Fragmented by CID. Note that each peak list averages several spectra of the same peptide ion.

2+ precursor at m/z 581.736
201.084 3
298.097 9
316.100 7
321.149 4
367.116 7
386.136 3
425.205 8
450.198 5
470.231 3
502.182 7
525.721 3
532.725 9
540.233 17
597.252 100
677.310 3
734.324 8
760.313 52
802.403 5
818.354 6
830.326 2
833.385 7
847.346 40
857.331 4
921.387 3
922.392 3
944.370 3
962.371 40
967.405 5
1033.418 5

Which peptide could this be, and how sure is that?
EADSYGDSYR
Posterior probability: 0.99

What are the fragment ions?
425.205 (y3) | 540.233 (y4) | 597.252 (y5) | 760.313 (y6) | 847.346 (y7) | 962.371 (y8) | 1033.418 (y9) | 201.084 (b2) | 321.149 (y2-NH3) | 830.326 (y7-NH3) | 944.370 (y8-H2O) | 298.097 (b3-H2O)